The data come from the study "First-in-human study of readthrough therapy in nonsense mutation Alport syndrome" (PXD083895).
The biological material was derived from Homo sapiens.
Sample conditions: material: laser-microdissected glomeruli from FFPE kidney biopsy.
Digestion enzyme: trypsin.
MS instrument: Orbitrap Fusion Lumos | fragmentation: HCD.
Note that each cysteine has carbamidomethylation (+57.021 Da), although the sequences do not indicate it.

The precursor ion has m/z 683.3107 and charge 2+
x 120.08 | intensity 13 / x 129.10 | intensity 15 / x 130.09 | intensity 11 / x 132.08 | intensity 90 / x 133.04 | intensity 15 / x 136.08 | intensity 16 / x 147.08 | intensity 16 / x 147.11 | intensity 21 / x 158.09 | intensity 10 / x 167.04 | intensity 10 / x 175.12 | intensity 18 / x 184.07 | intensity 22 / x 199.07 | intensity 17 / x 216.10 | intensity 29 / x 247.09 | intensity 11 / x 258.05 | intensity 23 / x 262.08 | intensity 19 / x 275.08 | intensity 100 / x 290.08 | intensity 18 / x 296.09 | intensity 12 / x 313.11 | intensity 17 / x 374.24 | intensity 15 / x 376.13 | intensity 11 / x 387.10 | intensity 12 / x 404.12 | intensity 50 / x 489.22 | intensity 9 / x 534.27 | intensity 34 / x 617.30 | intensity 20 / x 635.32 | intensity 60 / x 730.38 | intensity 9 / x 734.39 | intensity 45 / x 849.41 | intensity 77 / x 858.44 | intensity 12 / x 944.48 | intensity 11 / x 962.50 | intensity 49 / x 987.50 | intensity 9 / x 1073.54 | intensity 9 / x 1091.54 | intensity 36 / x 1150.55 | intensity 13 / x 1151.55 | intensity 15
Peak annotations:
mz,ion
147.11,y1
374.24,y3
534.27,y4
635.32,y5
734.39,y6
849.41,y7
962.50,y8
1091.54,y9
275.08,b2
404.12,b3
129.10,y1-H2O
130.09,y1-NH3
617.30,y5-H2O
944.48,y8-H2O
1073.54,y9-H2O
258.05,b2-NH3
387.10,b3-NH3
247.09,a2
376.13,a3
262.08,internal TC
290.08,internal CE
489.22,internal TCNI
133.04,C(cam) immonium
First choice: NCELDVTCNIK
Posterior probability: 99%
Theoretical neutral mass: 1364.6064 Da
Error: +0.3 ppm
Share of listed intensity explained: 67%
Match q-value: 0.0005
Source protein: Coagulation factor IX (F9, P00740)
Location: 127-137
Protein's organism: Homo sapiens
Precursor neutral mass: 1364.607 Da